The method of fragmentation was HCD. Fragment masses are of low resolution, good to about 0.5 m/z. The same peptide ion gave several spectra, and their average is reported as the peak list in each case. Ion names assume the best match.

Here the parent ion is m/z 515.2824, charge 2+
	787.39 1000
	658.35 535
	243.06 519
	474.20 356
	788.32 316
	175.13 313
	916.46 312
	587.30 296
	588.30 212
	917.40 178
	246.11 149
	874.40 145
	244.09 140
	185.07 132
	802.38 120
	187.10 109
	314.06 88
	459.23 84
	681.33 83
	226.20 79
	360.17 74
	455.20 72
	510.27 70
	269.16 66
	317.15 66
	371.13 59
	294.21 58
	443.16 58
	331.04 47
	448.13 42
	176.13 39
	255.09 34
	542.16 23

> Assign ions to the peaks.
175.13 = y1 +R | 246.11 = y2 +A | 474.20 = y4 +DL | 587.30 = y5 +L | 294.21 = y5(2+) | 658.35 = y6 +A | 787.39 = y7 +E | 916.46 = y8 +E | 459.23 = y8(2+) | 243.06 = b2 +LE | 443.16 = b4 +EA | 788.32 = y7 iso1 | 917.40 = y8 iso1

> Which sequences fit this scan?
LEEALDLAR [99%]

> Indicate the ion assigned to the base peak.
At m/z 787.39: y7, corresponding to the last 7 residues (EALDLAR), charge 1+.

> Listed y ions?
y1, y2, y4, y5, y6, y7 and y8.

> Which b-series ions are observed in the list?
b2 and b4.

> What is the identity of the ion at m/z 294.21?
The peak at m/z 294.21 comes from y5(2+), that is, the last 5 residues (LDLAR), charge 2+.